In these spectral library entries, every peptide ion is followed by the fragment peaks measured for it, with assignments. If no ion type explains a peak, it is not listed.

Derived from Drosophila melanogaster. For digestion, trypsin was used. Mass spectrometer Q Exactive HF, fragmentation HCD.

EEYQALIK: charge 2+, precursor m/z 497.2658
```text
ion 84.04: 10.3 "imm E-H2O",
ion 86.10: 100.0 "imm L/I",
ion 129.10: 13.2 "y1-H2O",
ion 130.09: 9.2 "y1-NH3",
ion 136.08: 72.5 "imm Y",
ion 147.11: 21.9 "y1",
ion 373.28: 8.9 "y3",
ion 444.32: 8.7 "y4",
ion 555.35: 7.9 "y5-NH3",
ion 572.37: 11.2 "y5",
ion 718.40: 16.4 "y6-NH3",
ion 735.45: 12.8 "y6"
```
Conf.: 0.99

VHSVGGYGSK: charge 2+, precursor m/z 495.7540
```text
ion 72.08: 6.1 "imm V",
ion 84.08: 8.2 "imm K-NH3",
ion 110.07: 29.1 "imm H",
ion 129.10: 11.2 "y1-H2O",
ion 130.09: 5.8 "y1-NH3",
ion 147.11: 11.7 "y1",
ion 209.14: 26.2 "a2",
ion 216.13: 3.7 "y2-H2O",
ion 225.10: 8.9 "HS internal",
ion 234.14: 7.2 "y2",
ion 237.13: 89.0 "b2",
ion 291.17: 17.1 "y3",
ion 306.16: 6.0 "b3-H2O",
ion 324.17: 12.2 "b3",
ion 437.21: 17.7 "y9-H2O++",
ion 446.22: 44.3 "y9++",
ion 454.23: 7.6 "y4",
ion 486.75: 10.9 "precursor-H2O++",
ion 511.25: 5.0 "y5",
ion 568.27: 23.4 "y6",
ion 667.34: 20.5 "y7",
ion 736.36: 10.7 "y8-H2O",
ion 754.37: 100.0 "y8"
```
Conf.: 0.99

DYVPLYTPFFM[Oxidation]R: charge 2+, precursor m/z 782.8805
```text
ion 136.08: 6.5 "imm Y",
ion 183.15: 30.5 "PL-CO internal",
ion 197.13: 3.5 "VP internal",
ion 211.14: 22.5 "PL internal",
ion 251.10: 56.2 "a2",
ion 265.12: 3.2 "YT internal",
ion 279.10: 53.2 "b2",
ion 374.21: 12.8 "PLY internal",
ion 378.16: 4.3 "b3",
ion 475.25: 6.6 "PLYT internal",
ion 594.30: 9.1 "y9++",
ion 616.30: 4.3 "y4",
ion 649.35: 21.4 "y5-CH4SO",
ion 713.34: 34.4 "y5",
ion 750.40: 14.9 "y6-CH4SO",
ion 814.40: 22.9 "y6",
ion 913.46: 29.6 "y7-CH4SO",
ion 959.45: 4.0 "y7-H2O",
ion 977.46: 45.7 "y7",
ion 1026.55: 7.4 "y8-CH4SO",
ion 1090.54: 12.9 "y8",
ion 1123.59: 100.0 "y9-CH4SO",
ion 1187.60: 46.3 "y9"
```
Conf.: 0.99